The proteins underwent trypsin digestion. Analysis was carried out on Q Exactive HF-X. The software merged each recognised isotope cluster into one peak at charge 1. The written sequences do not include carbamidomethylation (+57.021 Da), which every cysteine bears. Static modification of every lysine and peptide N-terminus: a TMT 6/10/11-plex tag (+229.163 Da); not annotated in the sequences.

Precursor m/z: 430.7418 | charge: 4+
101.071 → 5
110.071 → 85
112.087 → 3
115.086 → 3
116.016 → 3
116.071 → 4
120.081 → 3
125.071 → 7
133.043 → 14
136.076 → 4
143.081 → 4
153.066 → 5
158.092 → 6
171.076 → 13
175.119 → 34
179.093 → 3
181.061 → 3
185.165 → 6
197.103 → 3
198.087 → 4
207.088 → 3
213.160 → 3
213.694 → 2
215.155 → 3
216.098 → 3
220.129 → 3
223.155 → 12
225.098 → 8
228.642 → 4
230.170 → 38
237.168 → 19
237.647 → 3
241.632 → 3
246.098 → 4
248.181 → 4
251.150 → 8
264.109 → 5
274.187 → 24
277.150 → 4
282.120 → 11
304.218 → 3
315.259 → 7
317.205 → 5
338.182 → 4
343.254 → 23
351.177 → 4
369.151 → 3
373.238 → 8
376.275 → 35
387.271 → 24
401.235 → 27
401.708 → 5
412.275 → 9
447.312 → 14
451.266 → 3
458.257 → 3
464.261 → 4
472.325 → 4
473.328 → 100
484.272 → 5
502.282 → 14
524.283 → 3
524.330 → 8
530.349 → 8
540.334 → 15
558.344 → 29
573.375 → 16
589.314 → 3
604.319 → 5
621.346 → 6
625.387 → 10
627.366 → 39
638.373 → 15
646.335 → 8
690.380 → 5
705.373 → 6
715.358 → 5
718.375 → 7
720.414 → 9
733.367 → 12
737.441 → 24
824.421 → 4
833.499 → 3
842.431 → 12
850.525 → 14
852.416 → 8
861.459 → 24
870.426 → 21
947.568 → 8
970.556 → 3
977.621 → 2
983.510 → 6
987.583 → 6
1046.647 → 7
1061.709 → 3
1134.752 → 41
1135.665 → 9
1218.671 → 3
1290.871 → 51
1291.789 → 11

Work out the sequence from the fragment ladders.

Taking the precursor at m/z 430.7418 with its charge of 4+, we get a neutral mass of 1718.938 Da.

Reading from the C-terminal end, the y series starts at water plus a proton (19.018):
y1 175.119: +156.101 = R
y2 274.187: +99.068 = V
y3 387.271: +113.084 = L/I
y4 524.330: +137.059 = H
y5 638.373: +114.043 = N
y6 737.441: +99.068 = V
y7 850.525: +113.084 = L/I
y8 987.583: +137.058 = H
y? 1218.671: +231.088 = an unresolved gap
Last y -> MH+ (whole peptide): 501.27 = an unresolved gap

b ions in order from the N-terminus, measured from a proton (1.007):
b2 401.235: +400.228 = a gap that could be G + N, after taking off the terminal +229.16
b3 502.282: +101.047 = T
b4 589.314: +87.032 = S
b5 646.335: +57.021 = G
b6 733.367: +87.032 = S
b7 870.426: +137.059 = H
b8 983.510: +113.084 = L/I

Reading, N- to C-terminus: [gap 400.228]TSGSHLVNHLVR (unresolved stretches are given as masses). I and L are not distinguished.

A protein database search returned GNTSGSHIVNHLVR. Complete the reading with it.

The gap of 400.228 is (tmt)-GN, calculated 400.227.
Total: 1718.938 Da calculated, 1718.938 Da from the precursor.

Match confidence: 99%
Peak identities: 110.071 immonium H, 112.087 immonium R-NH3, 158.092 y1-NH3, 175.119 y1, 230.170 intact tag, 264.109 int(GSH-H2O), 274.187 y2, 282.120 int(GSH), 338.182 int(SHI), 351.177 int(VNH), 369.151 int(SGSH), 373.238 a2, 387.271 y3, 401.235 b2, 464.261 int(HIVN), 484.272 b3-H2O, 502.282 b3, 524.330 y4, 589.314 b4, 621.346 y5-NH3, 638.373 y5, 646.335 b5, 705.373 a6, 715.358 b6-H2O, 720.414 y6-NH3, 733.367 b6, 737.441 y6, 833.499 y7-NH3, 842.431 a7, 850.525 y7, 852.416 b7-H2O, 870.426 b7, 970.556 y8-NH3, 983.510 b8, 987.583 y8, 1218.671 y11